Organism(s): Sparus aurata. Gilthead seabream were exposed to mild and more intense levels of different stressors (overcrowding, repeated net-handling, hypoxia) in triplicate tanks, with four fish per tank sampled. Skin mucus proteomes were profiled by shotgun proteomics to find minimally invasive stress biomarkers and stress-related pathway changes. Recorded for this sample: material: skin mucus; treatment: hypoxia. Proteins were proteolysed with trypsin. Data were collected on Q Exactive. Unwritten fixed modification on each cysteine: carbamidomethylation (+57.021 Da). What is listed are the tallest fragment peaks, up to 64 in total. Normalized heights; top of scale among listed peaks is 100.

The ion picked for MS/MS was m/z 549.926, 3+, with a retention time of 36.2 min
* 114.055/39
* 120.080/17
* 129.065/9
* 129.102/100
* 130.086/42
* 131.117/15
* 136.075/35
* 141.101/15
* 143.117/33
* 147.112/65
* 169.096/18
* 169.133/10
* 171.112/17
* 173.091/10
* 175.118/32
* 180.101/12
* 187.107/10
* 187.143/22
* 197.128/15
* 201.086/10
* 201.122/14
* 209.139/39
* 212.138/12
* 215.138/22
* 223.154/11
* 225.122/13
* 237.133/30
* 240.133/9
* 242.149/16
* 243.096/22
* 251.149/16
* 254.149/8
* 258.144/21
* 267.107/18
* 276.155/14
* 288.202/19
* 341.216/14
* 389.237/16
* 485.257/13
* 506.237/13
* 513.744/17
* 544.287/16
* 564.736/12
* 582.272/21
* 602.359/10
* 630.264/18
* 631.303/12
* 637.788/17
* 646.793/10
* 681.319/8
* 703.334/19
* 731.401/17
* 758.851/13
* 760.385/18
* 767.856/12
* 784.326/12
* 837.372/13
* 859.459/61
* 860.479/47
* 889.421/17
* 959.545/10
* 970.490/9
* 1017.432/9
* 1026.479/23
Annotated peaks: 147.112: y1 +K; 276.155: y2 +E; 389.237: y3 +L; 760.385: y7; 889.421: y8 +E; 1026.479: y9 +H; 513.744: y9++; 582.272: y10++ +H; 646.793: y11++ +E; 703.334: y12++ +I; 767.856: y13++ +E; 114.055: b1 +(ac)-A; 243.096: b2 +E; 630.264: b11++; 129.102: y1-H2O; 130.086: y1-NH3; 258.144: y2-H2O; 637.788: y11-H2O++; 758.851: y13-H2O++
Peptide candidates:
  (ac)-AEIEHHEGAQDLEK, firm, 99%
Matched intensity: 39%
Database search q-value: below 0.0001
Protein's organism: Sparus aurata
Neutral mass: 1646.756 Da
Residues whose order the peaks leave open: G8-D11